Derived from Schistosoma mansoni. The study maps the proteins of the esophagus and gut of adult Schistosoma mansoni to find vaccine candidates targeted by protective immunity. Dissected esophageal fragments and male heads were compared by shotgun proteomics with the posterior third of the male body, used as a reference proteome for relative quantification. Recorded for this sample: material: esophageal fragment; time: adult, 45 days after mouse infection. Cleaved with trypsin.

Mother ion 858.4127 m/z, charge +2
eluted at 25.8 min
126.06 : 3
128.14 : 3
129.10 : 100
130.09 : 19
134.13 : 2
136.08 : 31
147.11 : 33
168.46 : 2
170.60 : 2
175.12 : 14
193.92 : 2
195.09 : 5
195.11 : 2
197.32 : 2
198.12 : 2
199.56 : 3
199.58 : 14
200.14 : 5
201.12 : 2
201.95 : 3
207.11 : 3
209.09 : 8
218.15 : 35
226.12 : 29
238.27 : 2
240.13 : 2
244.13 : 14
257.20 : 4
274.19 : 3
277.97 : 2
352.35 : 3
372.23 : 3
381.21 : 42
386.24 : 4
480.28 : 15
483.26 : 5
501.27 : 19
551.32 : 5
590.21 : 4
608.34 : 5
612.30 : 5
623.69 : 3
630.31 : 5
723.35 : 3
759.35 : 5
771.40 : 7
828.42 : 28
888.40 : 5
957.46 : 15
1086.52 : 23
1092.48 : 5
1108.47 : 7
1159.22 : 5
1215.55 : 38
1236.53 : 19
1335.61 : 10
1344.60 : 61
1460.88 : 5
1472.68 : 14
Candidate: DKKEEEEGYGAVYAK - confident, 99%
Modifications: none; Formula: C75H114N18O28; Theoretical neutral mass: 1714.8050 Da; Matched intensity: 85%; Bond coverage: 13 of 14; Taxon: Schistosoma mansoni; Neutral mass: 1714.811 Da; Residues the ladder does not order: D1-K2
Ion assignments: 129.10 y_1-H2O+; 1344.60 y_12+; 381.21 y_3+; 1215.55 y_11+; 218.15 y_2+; 147.11 y_1+; 136.08 imm(Y); 226.12 b_2-H2O+; 828.42 y_8+; 1086.52 y_10+; 130.09 y_1-NH3+; 1236.53 b_11+; 501.27 b_4+; 957.46 y_9+; 480.28 y_4+; 244.13 b_2+; 1472.68 y_13+; 1335.61 b_12+; 1108.47 b_9+; 771.40 y_7+; 608.34 y_6+; 200.14 y_2-H2O+; 888.40 b_7+; 483.26 b_4-H2O+; 759.35 b_6+; 630.31 b_5+; 612.30 b_5-H2O+; 551.32 y_5+; 386.24 int(KKE); 257.20 int(KK); 372.23 b_3+; 201.12 y_2-NH3+